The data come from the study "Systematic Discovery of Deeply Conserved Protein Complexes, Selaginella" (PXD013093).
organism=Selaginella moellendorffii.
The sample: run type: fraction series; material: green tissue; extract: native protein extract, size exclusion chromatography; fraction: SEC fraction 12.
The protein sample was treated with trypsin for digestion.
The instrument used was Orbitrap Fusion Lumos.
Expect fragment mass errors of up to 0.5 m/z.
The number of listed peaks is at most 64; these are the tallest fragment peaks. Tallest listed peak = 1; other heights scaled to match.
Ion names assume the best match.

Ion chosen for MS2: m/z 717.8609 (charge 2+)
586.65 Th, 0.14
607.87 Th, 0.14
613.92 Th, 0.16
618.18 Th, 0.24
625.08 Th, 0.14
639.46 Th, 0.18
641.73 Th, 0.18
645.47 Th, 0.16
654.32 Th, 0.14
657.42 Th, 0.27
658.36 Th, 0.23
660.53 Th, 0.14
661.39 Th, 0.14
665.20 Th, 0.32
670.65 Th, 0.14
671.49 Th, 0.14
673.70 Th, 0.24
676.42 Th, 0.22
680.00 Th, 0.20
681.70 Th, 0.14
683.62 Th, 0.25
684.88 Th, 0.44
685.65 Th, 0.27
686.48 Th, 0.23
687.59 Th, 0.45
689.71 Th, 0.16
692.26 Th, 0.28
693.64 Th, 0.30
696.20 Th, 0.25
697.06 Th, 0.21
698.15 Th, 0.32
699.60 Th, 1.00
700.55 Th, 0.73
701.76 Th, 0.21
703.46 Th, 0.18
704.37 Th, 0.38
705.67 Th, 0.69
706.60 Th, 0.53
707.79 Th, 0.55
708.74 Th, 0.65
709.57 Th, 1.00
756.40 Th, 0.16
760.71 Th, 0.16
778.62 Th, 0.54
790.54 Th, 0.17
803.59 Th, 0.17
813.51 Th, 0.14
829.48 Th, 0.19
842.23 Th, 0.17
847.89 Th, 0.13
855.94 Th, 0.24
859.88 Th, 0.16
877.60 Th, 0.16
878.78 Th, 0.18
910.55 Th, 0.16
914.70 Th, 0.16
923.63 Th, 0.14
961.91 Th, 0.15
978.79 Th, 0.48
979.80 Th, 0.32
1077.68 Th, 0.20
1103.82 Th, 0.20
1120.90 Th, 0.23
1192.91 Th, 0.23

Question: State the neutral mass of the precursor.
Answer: Subtract 1.00728 from the m/z and multiply the result by 2: 1433.707 Da.

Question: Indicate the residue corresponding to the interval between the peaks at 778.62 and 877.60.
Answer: The spacing comes out at 98.98. That corresponds to valine (V), residue mass 99.07.

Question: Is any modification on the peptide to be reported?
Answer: Yes, the following: oxidation on M8.

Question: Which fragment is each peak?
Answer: 778.62 is y7; 877.60 is y8 +V; 978.79 is y9 +T; 1077.68 is y10 +V; 1192.91 is y11 +D; 657.42 is b6; 1103.82 is b10; 639.46 is b6-H2O; 708.74 is precursor-H2O 2+; 979.80 is y9 iso1

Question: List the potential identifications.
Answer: LEDVTVEM(ox)LGNAK
Confidence: firm

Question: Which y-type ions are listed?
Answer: y7, y8, y9, y10 and y11.